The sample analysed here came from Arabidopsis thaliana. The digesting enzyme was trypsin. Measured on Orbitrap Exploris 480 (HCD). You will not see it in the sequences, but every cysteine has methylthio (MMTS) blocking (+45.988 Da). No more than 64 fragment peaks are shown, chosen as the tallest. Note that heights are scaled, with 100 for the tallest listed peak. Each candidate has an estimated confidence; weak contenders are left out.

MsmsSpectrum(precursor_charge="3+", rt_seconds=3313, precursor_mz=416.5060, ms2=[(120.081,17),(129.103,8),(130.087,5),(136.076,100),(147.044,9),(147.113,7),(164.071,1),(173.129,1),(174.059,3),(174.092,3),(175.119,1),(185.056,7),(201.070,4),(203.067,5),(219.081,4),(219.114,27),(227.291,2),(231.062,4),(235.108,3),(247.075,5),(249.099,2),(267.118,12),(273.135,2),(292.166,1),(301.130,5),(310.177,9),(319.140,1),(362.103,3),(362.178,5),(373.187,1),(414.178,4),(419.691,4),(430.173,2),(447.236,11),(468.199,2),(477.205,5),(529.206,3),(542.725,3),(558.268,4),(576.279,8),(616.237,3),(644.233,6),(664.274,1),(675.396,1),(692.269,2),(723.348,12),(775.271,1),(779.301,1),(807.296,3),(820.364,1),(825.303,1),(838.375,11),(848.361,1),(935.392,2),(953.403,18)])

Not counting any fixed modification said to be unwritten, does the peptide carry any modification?
Modifications to report: none.

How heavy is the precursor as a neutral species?
First m/z − 1.00728, then × 3: 1246.496 Da.

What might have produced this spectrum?
YMDDFEHYK [99%]

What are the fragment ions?
136.076  immonium Y
953.403  y(7)
120.081  immonium F
267.118  a(2)
723.348  y(5)
838.375  y(6)
447.236  y(3)
310.177  y(2)
576.279  y(4)
129.103  y(1)-H2O
147.113  y(1)
301.130  internal HY
477.205  y(7)(2+)
203.067  internal DD-CO
362.178  y(5)(2+)
247.075  internal MD
130.087  y(1)-NH3
414.178  internal FEH
219.081  internal MD-CO
231.062  internal DD
558.268  y(4)-H2O
419.691  y(6)(2+)
529.206  internal DFEH
362.103  internal MDD
542.725  y(8)(2+)
430.173  internal EHY
273.135  internal HY-CO
935.392  y(7)-H2O
468.199  y(7)-H2O(2+)
292.166  y(2)-H2O
820.364  y(6)-H2O

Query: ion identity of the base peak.
Assignment for m/z 136.076: immonium Y, i.e. the immonium ion of tyrosine.

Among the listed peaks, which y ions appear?
y1, y2, y3, y4, y5, y6, y7 and y8.

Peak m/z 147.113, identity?
m/z 147.113 is identified as y(1), representing the last residue (K), charge 1+.